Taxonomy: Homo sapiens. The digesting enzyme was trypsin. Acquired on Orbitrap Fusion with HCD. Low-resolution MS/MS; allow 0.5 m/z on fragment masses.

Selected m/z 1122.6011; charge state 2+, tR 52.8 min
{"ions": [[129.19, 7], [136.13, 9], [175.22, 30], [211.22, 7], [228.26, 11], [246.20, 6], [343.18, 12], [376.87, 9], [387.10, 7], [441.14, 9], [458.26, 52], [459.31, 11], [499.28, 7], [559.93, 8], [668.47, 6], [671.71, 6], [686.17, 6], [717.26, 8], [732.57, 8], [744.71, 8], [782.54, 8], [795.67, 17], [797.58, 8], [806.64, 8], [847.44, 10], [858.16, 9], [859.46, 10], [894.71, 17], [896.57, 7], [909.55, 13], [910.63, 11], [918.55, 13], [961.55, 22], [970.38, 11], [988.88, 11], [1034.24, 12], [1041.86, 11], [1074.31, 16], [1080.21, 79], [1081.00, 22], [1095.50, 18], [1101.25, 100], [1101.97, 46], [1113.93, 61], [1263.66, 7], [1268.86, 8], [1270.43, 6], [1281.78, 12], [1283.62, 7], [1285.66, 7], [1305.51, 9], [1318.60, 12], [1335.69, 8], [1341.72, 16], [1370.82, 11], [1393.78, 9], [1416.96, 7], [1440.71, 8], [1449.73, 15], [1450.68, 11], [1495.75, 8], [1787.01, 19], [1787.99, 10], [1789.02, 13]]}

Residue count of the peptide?
The peptide is 20 residues long.

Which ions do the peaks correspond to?
- 175.22: y1
- 795.67: y7
- 909.55: y8
- 1281.78: y12
- 1495.75: y14
- 1787.01: y16
- 228.26: b2
- 343.18: b3
- 458.26: b4
- 1335.69: b12
- 668.47: b12^2+
- 1449.73: b13
- 1263.66: y12-H2O
- 211.22: b2-NH3
- 441.14: b4-NH3
- 732.57: b6-NH3
- 1318.60: b12-NH3
- 1113.93: precursor-H2O^2+
- 136.13: immonium Y
- 459.31: b4 13C
- 1450.68: b13 13C
- 1787.99: y16 13C

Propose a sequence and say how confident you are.
ARDDYKTLVGSENPPLTVIR (secure)

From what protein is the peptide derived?
Ras GTPase-activating-like protein IQGAP2 (IQGAP2, Q13576), residues 766 to 785.

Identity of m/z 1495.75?
You are looking at y14 at m/z 1495.75, which corresponds to the last 14 residues (TLVGSENPPLTVIR), charge 1+.

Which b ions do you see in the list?
b2, b3, b4, b12 and b13.